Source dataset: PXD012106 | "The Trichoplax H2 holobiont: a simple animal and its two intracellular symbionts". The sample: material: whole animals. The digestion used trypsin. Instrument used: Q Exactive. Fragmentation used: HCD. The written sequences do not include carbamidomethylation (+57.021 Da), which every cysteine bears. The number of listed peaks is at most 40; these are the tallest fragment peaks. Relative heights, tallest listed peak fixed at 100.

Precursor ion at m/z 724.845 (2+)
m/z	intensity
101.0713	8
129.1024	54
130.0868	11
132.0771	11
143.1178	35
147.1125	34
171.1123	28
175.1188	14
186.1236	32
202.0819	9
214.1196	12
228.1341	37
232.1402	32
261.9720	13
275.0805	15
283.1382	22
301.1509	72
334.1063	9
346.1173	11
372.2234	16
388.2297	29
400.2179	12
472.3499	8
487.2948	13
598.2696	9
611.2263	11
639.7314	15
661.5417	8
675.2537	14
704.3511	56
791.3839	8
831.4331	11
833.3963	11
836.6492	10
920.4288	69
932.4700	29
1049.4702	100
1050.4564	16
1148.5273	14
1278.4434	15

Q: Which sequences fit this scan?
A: VSNVESEGCVGVGR
Posterior probability: 99%
Other candidates: none in contention

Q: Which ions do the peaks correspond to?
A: y1 at 175.12 | NV-CO internal at 186.12 | SN internal at 202.08 | NV internal at 214.12 | y2 at 232.14 | b3-H2O at 283.14 | b3 at 301.15 | a4 at 372.22 | y4 at 388.23 | b4 at 400.22 | y5 at 487.29 | y7 at 704.35 | y8 at 833.40 | y9 at 920.43 | y10 at 1049.47 | y11 at 1148.53

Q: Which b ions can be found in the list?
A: b3 and b4.

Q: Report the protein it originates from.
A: TauD/TfdA-like domain-containing protein (TRIADDRAFT_58876, B3S3X1, Trichoplax adhaerens), residues 87 to 100.

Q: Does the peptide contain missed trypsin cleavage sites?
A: No missed cleavages.